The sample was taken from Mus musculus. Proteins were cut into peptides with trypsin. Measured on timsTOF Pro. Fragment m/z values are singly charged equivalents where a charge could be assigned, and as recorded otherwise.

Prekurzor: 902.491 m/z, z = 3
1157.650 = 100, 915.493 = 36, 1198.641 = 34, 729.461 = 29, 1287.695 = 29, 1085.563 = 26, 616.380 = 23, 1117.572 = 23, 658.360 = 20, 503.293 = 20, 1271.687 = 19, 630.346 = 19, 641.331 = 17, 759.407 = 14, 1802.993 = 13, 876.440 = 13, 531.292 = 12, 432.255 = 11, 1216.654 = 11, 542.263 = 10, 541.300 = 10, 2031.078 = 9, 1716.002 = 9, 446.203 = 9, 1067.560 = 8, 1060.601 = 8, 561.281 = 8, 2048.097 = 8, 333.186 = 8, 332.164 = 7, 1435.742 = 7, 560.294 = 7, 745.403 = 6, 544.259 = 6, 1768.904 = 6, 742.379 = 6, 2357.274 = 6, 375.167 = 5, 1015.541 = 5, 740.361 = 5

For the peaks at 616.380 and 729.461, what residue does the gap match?
The distance between the peaks is 113.081, which fits the residue mass of leucine or isoleucine (L/I), 113.084.

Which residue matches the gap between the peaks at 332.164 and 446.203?
The observed gap, 114.039, agrees with the residue mass of asparagine (N), 114.043.

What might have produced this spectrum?
AIM[Oxidation]NLVTGVTSLAFNPTTEILAVASR
Probability: 0.99

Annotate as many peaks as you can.
b3+	332.16
y3+	333.19
int. IM[Oxidation]N	375.17
y4+	432.26
b4+	446.20
y5+	503.29
b5-NH3+	542.26
y6+	616.38
b6-NH3+	641.33
b6+	658.36
y7+	729.46
b7-NH3+	742.38
y14++	745.40
b7+	759.41
b9+	915.49
y20-H2O++	1015.54
y10+	1060.60
b11-H2O+	1085.56
y11+	1157.65
b12-H2O+	1198.64
b12+	1216.65
y12+	1271.69
b13+	1287.70
y20-NH3+	2031.08
y20+	2048.10
y23-NH3+	2357.27

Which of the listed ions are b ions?
b3, b4, b6, b7, b9, b12 and b13.